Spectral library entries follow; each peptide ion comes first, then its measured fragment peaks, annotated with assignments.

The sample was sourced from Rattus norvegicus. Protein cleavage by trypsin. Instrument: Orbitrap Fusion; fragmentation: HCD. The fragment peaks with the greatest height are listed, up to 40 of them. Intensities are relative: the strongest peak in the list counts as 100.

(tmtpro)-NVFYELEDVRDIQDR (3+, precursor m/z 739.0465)
1110.531 = 17
1109.530 = 15
1030.510 = 24
1029.510 = 12
999.497 = 8
981.471 = 12
968.612 = 9
957.501 = 14 b5
883.476 = 9 y7-H2O
868.388 = 51
841.454 = 10
828.459 = 10 b4
745.384 = 8
727.374 = 40
711.473 = 21
665.395 = 35 b3
655.390 = 8
646.316 = 21 y5
622.320 = 25
564.405 = 29
531.289 = 51 y4
518.326 = 41 b2
491.279 = 21
490.332 = 13 a2
451.320 = 54
451.247 = 76 y7(2+)
419.258 = 26 b1
371.204 = 12 int(DVR)
362.236 = 9
305.215 = 13 whole tag
290.146 = 7 y2
239.151 = 9
233.181 = 8
230.171 = 21
201.124 = 8
195.088 = 21
175.119 = 100 y1
158.093 = 12 y1-NH3
136.076 = 23 imm. Y
120.081 = 28 imm. F
P(correct): 99%

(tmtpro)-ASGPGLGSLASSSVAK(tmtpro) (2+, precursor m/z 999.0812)
1843.038 = 17
1842.041 = 14
1841.035 = 8
1837.023 = 18
1477.854 = 8 y13
1358.722 = 10 b13-H2O
1210.697 = 17 y10
1202.670 = 8 b11
1153.676 = 8 y9
1115.639 = 22 b10
1066.646 = 8 y8
1044.602 = 22 b9
1026.595 = 11 b9-H2O
1016.607 = 9 a9
953.560 = 23 y7
931.519 = 25 b8
913.506 = 15 b8-H2O
903.526 = 9 a8
882.523 = 31 y6
844.486 = 18 b7
795.491 = 21 y5
787.465 = 44 b6
759.470 = 33 a6
722.385 = 8
708.459 = 25 y4
674.381 = 42 b5
621.427 = 19 y3
522.358 = 94 y2
520.306 = 51 b3
502.295 = 11 b3-H2O
463.284 = 52 b2
451.321 = 100 y1
435.290 = 8 a2
420.242 = 10
388.288 = 14
376.252 = 95 b1
348.257 = 44 a1
305.215 = 43 whole tag
233.181 = 20
230.171 = 39
P(correct): 99%